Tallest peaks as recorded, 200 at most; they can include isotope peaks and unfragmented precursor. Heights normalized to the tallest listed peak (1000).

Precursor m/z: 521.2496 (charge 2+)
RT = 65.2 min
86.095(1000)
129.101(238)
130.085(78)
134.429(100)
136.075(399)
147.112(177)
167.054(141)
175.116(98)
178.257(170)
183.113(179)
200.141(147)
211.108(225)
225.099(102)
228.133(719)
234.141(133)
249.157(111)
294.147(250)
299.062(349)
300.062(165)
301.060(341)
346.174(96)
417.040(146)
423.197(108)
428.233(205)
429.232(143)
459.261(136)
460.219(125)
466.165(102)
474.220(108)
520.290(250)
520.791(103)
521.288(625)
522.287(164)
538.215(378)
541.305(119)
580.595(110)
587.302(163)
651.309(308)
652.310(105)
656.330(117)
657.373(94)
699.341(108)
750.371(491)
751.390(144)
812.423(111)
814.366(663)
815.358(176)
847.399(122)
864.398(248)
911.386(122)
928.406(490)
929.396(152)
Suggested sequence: INYLDEM[+15.9949]K
Confidence: very strong
Modifications: oxidation on M7; Chemical formula: C45H72N10O16S; Error: -0.2 ppm; Intensity explained: 49%; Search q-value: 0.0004; Neutral mass: 1040.485 Da; Stretches of unproven order: none
Fragment ions: 86.095 -> imm L/I, 129.101 -> y1-H2O, 130.085 -> y1-NH3, 136.075 -> imm Y, 147.112 -> y1, 200.141 -> a2, 211.108 -> b2-NH3, 228.133 -> b2, 294.147 -> y2, 423.197 -> y3, 474.220 -> y4-CH4SO, 538.215 -> y4, 587.302 -> y5-CH4SO, 651.309 -> y5, 652.310 -> y5 isotope, 814.366 -> y6, 911.386 -> y7-NH3, 928.406 -> y7

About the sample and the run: Conditions of this sample: organism: Saccharomyces cerevisiae. Enzyme: trypsin. Which fragmentation method? HCD.